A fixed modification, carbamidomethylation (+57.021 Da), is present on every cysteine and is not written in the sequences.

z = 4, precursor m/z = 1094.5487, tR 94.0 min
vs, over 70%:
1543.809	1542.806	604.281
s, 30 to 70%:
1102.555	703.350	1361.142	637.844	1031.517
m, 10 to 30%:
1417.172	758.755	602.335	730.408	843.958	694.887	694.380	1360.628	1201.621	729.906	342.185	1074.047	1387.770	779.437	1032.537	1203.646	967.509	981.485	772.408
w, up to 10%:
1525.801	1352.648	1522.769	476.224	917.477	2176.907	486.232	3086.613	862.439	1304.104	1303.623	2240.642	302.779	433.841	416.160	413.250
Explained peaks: 476.224: y(3)+ +WDR | 604.281: y(5)+ +GA | 703.350: y(6)+ +V | 917.477: y(8)+ +TL | 1031.517: y(9)+ +N | 1102.555: y(10)+ +A | 1201.621: y(11)+ +V | 1542.806: y(14)+ +PLM | 486.232: b(4)+ | 967.509: b(9)+ | 1203.646: b(11)+ +HV | 602.335: b(11)++ | 637.844: b(12)++ +A | 1387.770: b(13)+ +I | 694.380: b(13)++ | 729.906: b(14)++ +A | 779.437: b(15)++ +V | 843.958: b(16)++ +E | 1074.047: b(20)++ | 1303.623: b(24)++ | 1360.628: b(25)++ +N | 1417.172: b(26)++ +I | 1525.801: y(14)-NH3+ | 342.185: internal PLM | 694.887: b(13)++ iso1 | 730.408: b(14)++ iso1 | 1543.809: y(14)+ iso1
Interpretation: VRDDSLPLAHVAIAVEGCGWTDQDNIPLMVANTLVGAWDR (fairly high)
Modified residues: only the fixed ones
Monoisotopic mass: 4374.1525 Da
Backbone bonds with an ion: 19 of 39
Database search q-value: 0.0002
Protein: Mitochondrial-processing peptidase subunit beta (UQCR-C1, Q9VFF0)
Taxon: Drosophila melanogaster
Order taken from the database: V1-D4, S5-A9, H10-V11, G17-W20, T21-D24, P27-M29, T33-L34, G36-A37, W38-R40

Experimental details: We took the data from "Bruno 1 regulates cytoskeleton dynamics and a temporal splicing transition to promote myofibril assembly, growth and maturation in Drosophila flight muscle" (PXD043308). This sample is of Drosophila melanogaster origin. Recorded for this sample: material: flight muscle. Digestion enzyme: trypsin. Note that the data were acquired on Q Exactive HF with HCD fragmentation.